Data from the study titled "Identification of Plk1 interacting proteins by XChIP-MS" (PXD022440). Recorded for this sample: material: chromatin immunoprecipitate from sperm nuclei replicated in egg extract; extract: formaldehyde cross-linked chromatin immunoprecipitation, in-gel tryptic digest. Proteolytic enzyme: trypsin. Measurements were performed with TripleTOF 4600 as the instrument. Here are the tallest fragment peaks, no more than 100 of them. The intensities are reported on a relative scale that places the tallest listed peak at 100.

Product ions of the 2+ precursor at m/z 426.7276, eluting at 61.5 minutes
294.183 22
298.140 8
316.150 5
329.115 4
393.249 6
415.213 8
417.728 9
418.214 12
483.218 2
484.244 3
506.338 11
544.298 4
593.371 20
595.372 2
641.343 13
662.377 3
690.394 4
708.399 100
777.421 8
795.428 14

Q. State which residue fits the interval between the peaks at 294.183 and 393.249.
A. The gap comes to 99.066. The residue that fits is valine (V), residue mass 99.068.

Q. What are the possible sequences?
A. GSDSLVFK, near certain

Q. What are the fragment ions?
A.
708.399,y6
294.183,y2
593.371,y5
795.428,y7
418.214,precursor-NH3(2+)
506.338,y4
417.728,precursor-H2O(2+)
298.140,internal DSL-H2O
777.421,y7-H2O
393.249,y3
316.150,internal DSL
329.115,b4-H2O

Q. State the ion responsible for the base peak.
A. m/z 708.399 corresponds to y6, i.e. the last 6 residues (DSLVFK), charge 1+.